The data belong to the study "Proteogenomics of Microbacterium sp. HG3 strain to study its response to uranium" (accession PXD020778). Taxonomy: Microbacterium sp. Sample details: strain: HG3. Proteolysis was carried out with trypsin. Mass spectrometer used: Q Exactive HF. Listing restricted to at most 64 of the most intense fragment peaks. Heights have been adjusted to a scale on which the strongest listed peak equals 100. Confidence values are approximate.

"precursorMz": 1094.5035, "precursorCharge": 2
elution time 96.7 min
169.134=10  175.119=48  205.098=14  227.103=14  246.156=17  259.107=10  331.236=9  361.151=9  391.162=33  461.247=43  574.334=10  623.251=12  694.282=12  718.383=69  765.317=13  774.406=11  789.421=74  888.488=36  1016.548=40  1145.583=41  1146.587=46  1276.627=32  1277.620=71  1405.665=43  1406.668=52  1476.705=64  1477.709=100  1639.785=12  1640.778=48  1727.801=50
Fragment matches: 175.119 y1; 205.098 internal FG; 246.156 y2; 391.162 b4; 461.247 y4; 574.334 y5; 694.282 b7-H2O; 718.383 y7; 765.317 b8-H2O; 789.421 y8; 888.488 y9; 1016.548 y10; 1145.583 y11; 1146.587 y11+i; 1276.627 y12; 1405.665 y13; 1406.668 y13+i; 1476.705 y14; 1477.709 y14+i; 1639.785 y15
Rank 1: ADFGASYAEMEQVAGSLSQAR
ID confidence: 99%
Modifications: none
Formula: C92H142N26O34S
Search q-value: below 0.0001
Measured neutral mass: 2186.992 Da
Residues the ladder does not order: A1-G4, A5-S6, G15-S16, S18-Q19